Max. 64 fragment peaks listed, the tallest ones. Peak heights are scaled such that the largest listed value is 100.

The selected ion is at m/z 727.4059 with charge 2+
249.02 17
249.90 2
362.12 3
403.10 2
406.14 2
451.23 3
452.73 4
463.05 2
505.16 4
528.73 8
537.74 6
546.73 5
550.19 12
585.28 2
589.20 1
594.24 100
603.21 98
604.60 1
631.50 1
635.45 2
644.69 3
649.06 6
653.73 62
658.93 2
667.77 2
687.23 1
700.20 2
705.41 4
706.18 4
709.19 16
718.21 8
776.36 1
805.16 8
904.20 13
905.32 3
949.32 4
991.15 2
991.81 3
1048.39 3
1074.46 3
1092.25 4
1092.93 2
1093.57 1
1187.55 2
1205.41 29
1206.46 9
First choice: [TMTpro]-TVGSGVVSTITE, probability 99%
Bond coverage: 6 of 11; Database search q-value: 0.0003; Neutral mass: 1452.797 Da; Residues the ladder does not order: G3-V7, T11-E12
Ion assignments:
b10: 1205.41
y2: 249.02
b7: 904.20
y5: 550.19
b10 iso1: 1206.46
parent-H2O++: 718.21
b2: 505.16
y10: 949.32
b9: 1092.25
y3: 362.12
y11: 1048.39
b7 iso1: 905.32
b9-H2O: 1074.46
b1: 406.14
b8: 991.15
y4: 463.05

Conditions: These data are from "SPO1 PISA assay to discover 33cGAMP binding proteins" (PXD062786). The biological material was derived from Bacillus phage SPO1. Experimental condition: material: phage-infected cell lysate; extract: soluble protein after heat treatment (PISA); multiplexed conditions: buffer control, 3′3′-cGAMP 200 µM, 3′3′-cGG 200 µM; heat gradient 48–58 °C. Proteolytic enzyme: trypsin. Which instrument and fragmentation? Orbitrap Eclipse and CID. Fragment masses are of low resolution, good to about 0.5 m/z.